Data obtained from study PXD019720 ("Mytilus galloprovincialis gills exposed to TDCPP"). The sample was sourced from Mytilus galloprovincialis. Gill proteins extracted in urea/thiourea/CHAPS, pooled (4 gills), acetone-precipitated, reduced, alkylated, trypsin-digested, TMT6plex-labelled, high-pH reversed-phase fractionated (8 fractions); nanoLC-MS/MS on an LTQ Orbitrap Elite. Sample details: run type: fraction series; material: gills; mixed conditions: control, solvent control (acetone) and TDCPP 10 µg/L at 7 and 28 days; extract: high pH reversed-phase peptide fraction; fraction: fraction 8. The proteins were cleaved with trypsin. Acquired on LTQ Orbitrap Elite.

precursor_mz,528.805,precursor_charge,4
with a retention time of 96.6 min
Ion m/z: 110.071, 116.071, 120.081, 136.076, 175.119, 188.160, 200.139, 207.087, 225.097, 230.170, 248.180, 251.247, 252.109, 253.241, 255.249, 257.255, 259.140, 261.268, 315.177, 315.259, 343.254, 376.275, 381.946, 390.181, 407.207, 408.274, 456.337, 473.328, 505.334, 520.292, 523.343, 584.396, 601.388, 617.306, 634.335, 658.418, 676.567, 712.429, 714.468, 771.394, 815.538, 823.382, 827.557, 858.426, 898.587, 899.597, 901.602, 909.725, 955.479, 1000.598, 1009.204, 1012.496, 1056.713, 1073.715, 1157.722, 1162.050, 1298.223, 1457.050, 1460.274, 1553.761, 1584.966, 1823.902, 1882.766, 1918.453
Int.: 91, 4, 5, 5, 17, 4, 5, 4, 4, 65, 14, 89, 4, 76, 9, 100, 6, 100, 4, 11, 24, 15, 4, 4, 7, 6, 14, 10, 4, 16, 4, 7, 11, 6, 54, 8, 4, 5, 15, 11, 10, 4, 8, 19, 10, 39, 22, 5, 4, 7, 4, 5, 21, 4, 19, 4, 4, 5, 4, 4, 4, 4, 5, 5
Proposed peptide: (+229.16)-K(+229.16)LDITAGPSHNLMTR [98%]
Monoisotopic mass: 2111.1927 Da | Matched intensity: 32% | Bonds covered: 9 of 14 | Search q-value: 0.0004 | Source protein: Fucolectin tachylectin-4 pentraxin-1 domain-containing protein (MGAL_10B042419, A0A8B6BGT2) | Residues: 152-166 | Protein's organism: Mytilus galloprovincialis | Observed mass: 2111.191 Da | Order not shown by the fragments: K1-D3, I4-A6, M13-T14
Fragment matches:
* 110.071 = immonium H
* 175.119 = y_1
* 230.170 = intact tag
* 259.140 = y_2-NH3
* 390.181 = y_3-NH3
* 407.207 = y_3
* 408.274 = b_3 2+
* 520.292 = y_4
* 617.306 = y_5-NH3
* 634.335 = y_5
* 771.394 = y_6
* 815.538 = b_3
* 858.426 = y_7
* 955.479 = y_8
* 1012.496 = y_9
* 1157.722 = b_7